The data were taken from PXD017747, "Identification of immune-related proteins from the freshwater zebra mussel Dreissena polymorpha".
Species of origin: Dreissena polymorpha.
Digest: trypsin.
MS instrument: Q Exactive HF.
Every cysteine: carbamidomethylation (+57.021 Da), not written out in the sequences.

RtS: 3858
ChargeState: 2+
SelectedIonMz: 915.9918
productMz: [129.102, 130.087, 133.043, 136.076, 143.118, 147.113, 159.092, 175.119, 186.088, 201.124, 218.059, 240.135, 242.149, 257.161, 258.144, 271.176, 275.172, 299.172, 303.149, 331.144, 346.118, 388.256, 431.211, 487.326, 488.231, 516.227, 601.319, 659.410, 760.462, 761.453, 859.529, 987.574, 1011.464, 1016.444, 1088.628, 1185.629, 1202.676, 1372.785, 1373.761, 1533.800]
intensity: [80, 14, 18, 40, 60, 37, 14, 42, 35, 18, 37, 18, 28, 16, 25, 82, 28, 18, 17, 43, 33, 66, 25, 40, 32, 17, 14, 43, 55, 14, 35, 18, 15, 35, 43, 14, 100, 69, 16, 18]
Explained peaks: {"y1": 147.113, "y2": 275.172, "y3": 388.256, "y4": 487.326, "y6": 659.410, "y7": 760.462, "y8": 859.529, "y10": 1088.628, "y11": 1202.676, "y13": 1372.785, "b3": 186.088, "b4": 299.172, "b6": 516.227, "y1-H2O": 129.102, "y1-NH3": 130.087, "y2-H2O": 257.161, "y2-NH3": 258.144, "a4": 271.176, "a6": 488.231, "int VT": 201.124, "int CG": 218.059, "int LQ": 242.149, "int GIC": 331.144, "imm C(cam)": 133.043}
Interpretation: GAGICGINTQVTTAVLQK 0.99
Monoisotopic mass: 1829.9669 Da; Matched intensity: 71%; Bonds covered: 13 of 17; Source protein: Uncharacterized protein (DPMN_037518, A0A9D4RME7); Protein positions: 363-380; Neutral mass: 1829.969 Da; Residues the ladder does not order: G1-G3, T9-Q10, T13-A14